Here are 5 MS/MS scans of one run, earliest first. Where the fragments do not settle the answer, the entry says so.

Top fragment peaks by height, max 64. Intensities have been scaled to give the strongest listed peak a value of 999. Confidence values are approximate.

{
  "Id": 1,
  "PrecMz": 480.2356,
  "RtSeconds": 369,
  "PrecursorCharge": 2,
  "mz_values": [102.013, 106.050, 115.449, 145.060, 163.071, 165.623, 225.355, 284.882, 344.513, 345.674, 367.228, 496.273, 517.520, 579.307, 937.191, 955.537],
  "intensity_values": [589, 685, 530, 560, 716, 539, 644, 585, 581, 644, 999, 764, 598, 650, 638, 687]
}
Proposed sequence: [+229.1629]-HETEAGS - 0.60
Ion assignments:
y1	106.050
y2-H2O	145.060
y2	163.071
b1	367.228
b2	496.273
b3-H2O	579.307

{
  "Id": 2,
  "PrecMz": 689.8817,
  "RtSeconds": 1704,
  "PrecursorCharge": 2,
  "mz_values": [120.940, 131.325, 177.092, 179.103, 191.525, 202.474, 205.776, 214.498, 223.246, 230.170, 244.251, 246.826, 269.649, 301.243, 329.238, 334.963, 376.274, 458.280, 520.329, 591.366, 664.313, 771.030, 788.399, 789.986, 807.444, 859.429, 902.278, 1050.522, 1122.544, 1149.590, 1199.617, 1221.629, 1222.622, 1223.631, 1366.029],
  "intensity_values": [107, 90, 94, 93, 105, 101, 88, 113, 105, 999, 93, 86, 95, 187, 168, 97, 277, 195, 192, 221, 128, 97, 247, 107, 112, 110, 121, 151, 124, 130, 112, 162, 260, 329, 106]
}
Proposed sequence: [+229.1629]-VENSEAGSK[+229.1629] - 0.90
Modified residues: a TMT 6/10/11-plex tag on the N-terminus and a TMT 6/10/11-plex tag on K9
Monoisotopic mass: 1377.7506 Da
Ion assignments:
whole tag	230.170
a1	301.243
b1	329.238
y1	376.274
b2	458.280
y3	520.329
y4	591.366
b5	788.399
y6	807.444
b6	859.429
y8	1050.522

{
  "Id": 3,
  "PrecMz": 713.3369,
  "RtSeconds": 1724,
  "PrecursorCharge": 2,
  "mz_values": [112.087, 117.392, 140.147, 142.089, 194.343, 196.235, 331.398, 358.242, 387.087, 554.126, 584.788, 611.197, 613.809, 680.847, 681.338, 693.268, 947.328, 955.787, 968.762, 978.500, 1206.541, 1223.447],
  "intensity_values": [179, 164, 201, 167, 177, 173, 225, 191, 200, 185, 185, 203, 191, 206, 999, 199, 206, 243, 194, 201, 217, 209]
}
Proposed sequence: not identified

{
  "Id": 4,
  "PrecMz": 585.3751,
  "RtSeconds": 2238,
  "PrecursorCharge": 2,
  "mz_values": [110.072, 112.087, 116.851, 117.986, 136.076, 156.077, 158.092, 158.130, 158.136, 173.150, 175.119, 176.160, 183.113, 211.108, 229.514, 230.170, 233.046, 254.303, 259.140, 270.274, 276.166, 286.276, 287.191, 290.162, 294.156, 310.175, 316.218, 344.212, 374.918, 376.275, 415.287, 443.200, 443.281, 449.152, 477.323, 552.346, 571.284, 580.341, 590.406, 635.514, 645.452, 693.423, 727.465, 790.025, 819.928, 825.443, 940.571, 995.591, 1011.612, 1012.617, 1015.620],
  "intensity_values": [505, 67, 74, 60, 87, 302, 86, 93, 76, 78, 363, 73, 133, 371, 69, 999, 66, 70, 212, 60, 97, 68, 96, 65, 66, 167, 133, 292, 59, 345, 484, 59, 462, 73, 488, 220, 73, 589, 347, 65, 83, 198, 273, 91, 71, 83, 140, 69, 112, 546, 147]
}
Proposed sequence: [+229.1629]-GGVHLTK[+229.1629] - 0.85
Modified residues: a TMT 6/10/11-plex tag on the N-terminus and a TMT 6/10/11-plex tag on K7
Monoisotopic mass: 1168.7334 Da
Ion assignments:
immonium H	110.072
whole tag	230.170
b1	287.191
internal-GVH	294.156
a2	316.218
b2	344.212
y1	376.275
a3	415.287
b3	443.281
y2	477.323
a4	552.346
b4	580.341
y3	590.406
b5	693.423
y4	727.465

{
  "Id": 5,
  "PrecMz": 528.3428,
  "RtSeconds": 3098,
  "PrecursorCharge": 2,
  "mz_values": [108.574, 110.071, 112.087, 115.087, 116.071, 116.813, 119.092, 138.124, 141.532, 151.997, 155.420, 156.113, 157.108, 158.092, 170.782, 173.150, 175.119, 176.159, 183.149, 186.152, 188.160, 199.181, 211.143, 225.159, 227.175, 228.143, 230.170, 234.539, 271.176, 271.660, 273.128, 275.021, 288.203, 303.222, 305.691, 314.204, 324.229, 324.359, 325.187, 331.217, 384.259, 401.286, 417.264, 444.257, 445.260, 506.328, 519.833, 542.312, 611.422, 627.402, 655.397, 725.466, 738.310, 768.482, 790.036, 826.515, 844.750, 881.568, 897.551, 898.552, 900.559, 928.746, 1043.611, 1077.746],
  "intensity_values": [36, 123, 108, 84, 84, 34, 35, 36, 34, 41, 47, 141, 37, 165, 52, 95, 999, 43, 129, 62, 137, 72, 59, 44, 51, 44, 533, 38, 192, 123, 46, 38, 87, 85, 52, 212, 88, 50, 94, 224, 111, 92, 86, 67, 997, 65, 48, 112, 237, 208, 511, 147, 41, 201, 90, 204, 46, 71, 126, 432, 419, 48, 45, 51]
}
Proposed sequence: [+229.1629]-TNPILLR - 0.80
Ion assignments:
immonium R-NH3	112.087
y1-H2O	157.108
y1-NH3	158.092
y1	175.119
internal-PI-CO	183.149
internal-IL-CO	199.181
internal-PI	211.143
internal-IL	227.175
whole tag	230.170
y2-NH3	271.176
y2	288.203
a1	303.222
internal-PIL	324.229
internal-NPI	325.187
b1	331.217
y3-NH3	384.259
y3	401.286
a2	417.264
b2	445.260
precursor-NH3++	519.833
b3	542.312
y5	611.422
a4	627.402
b4	655.397
y6	725.466
b5	768.482
b6	881.568

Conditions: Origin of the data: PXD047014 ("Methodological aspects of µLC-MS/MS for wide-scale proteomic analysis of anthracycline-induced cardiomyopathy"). Taxon: Oryctolagus cuniculus. Sample details: strain: New Zealand White; material: left ventricular myocardium; tmt channels: daunorubicin-treated and saline control, 3 animals each. Enzymatic digestion was performed using trypsin. Spectra from Q Exactive, fragmentation method HCD.